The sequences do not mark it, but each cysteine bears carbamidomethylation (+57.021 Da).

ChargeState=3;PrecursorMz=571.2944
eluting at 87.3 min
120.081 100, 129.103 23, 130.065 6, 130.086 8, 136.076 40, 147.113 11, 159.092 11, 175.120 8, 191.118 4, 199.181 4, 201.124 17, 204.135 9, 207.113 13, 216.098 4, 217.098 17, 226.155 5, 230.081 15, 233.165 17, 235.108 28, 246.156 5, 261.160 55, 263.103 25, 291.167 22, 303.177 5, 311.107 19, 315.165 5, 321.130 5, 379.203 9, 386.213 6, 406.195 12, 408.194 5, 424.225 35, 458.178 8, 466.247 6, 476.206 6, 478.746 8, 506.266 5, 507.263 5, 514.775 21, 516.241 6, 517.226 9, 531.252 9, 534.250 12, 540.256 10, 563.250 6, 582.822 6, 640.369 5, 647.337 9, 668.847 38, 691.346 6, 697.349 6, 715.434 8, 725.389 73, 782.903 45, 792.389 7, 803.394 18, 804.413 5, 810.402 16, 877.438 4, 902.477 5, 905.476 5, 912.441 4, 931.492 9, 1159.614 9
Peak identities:
120.08 imm(F)
725.39 y13++
782.90 y14++
136.08 imm(Y)
668.85 y12++
235.11 a2
263.10 b2
129.10 y1-H2O
291.17 y3
810.40 y7
406.20 y4
534.25 y5
147.11 y1
647.34 y6
204.14 y2
517.23 y5-NH3
130.09 y1-NH3
792.39 y7-H2O
582.82 y10++
516.24 y5-H2O
902.48 b8
315.17 y6-H2O++
First choice: FDLGDRVVYIQDSGK
Est. probability: 99%
PTMs: none
Precursor mass error: +2.1 ppm
Matched intensity: 54%
Bonds covered: 11 of 14
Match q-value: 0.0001
Source protein: 5'-3' exoribonuclease 1 (XRN1, P22147)
Protein positions: 1165-1179
Organism: Saccharomyces cerevisiae
Order not shown by the fragments: G4-D5, R6-V8

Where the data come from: organism=Saccharomyces cerevisiae. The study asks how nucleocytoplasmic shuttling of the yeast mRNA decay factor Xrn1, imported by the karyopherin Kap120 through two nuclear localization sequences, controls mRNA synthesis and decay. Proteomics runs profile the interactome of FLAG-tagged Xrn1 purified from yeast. Experimental condition: treatment: anti-FLAG pull-down (bait Xrn1-FLAG); extract: SDS-PAGE in-gel tryptic digest. The protease here was trypsin. Which instrument and fragmentation? Q Exactive and HCD.